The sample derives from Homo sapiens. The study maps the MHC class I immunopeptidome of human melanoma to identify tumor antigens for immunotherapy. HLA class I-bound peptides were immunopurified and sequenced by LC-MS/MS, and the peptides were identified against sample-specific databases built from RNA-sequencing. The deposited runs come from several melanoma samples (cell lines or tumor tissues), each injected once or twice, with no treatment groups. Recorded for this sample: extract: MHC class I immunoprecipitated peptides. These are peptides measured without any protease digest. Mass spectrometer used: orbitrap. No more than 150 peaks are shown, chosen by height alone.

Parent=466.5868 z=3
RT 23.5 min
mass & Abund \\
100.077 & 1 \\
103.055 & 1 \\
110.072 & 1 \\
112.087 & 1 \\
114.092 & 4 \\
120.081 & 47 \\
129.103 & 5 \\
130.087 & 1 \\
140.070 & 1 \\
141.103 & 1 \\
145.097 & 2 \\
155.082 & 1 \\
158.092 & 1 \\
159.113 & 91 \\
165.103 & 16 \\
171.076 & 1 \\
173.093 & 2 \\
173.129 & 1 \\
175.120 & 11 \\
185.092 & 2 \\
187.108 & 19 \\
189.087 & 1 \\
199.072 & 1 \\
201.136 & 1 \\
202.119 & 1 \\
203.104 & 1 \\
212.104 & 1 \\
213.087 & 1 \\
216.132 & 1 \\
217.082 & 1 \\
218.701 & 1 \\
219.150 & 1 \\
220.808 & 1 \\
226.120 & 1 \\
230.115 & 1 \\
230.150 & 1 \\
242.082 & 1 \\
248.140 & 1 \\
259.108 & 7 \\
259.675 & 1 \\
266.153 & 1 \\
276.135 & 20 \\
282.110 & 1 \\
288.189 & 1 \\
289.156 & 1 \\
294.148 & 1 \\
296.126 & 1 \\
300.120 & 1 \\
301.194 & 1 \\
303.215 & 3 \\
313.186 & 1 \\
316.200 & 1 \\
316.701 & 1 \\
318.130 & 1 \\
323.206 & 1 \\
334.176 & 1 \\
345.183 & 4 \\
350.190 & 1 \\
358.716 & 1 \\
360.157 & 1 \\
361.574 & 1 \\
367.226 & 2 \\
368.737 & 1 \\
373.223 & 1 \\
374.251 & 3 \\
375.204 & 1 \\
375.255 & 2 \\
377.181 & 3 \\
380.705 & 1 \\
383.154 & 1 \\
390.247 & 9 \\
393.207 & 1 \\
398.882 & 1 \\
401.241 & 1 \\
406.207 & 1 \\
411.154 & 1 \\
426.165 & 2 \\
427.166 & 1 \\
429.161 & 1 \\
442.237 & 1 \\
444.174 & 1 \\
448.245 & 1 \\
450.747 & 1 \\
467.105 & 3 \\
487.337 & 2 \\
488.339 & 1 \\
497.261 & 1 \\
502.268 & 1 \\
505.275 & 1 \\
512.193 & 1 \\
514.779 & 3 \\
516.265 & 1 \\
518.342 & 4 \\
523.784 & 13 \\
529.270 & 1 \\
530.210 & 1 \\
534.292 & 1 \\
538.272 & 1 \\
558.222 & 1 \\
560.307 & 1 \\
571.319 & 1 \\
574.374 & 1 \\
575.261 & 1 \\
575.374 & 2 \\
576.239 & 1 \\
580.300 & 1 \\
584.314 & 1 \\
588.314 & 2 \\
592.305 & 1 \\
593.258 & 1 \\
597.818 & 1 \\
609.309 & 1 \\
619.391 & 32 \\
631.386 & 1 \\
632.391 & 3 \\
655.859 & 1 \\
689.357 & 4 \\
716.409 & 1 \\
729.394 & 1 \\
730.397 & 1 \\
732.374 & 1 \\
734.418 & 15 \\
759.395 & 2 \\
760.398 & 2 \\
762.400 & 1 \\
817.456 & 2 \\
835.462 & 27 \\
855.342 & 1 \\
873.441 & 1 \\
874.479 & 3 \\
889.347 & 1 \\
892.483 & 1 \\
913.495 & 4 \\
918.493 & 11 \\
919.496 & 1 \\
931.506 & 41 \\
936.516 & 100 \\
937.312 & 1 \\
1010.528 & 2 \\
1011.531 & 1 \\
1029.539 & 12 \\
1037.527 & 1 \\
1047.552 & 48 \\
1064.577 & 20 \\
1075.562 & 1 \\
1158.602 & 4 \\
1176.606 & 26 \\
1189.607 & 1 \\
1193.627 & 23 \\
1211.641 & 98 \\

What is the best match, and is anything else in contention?
SVFQTTDTKSKR
P(correct): 0.99

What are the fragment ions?
112.087 Imm-R-NH3 | 120.081 Imm-F | 158.092 y1-NH3 | 159.113 a2 | 175.120 y1 | 185.092 int(TT-H2O) | 187.108 b2 | 189.087 int(TD-CO) | 199.072 int(TD-H2O) | 202.119 int(QT-CO) | 203.104 int(TT) | 212.104 int(QT-H2O) | 217.082 int(TD) | 230.115 int(QT) | 230.150 int(TK) | 248.140 int(FQ-CO) | 259.675 y4++ | 276.135 int(FQ) | 300.120 int(TTD-H2O) | 301.194 y5-H2O++ | 303.215 y2 | 318.130 int(TTD) | 334.176 b3 | 373.223 y3-NH3 | 375.204 int(VFQ) | 377.181 int(FQT) | 390.247 y3 | 518.342 y4 | 523.784 y9-H2O++ | 619.391 y5 | 655.859 y11++ | 716.409 y6-H2O | 734.418 y6 | 817.456 y7-H2O | 835.462 y7 | 936.516 y8 | 1047.552 y9-NH3 | 1064.577 y9 | 1193.627 y10-H2O | 1211.641 y10

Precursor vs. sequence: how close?
Calculated m/z: 466.5843; error: +5.4 ppm.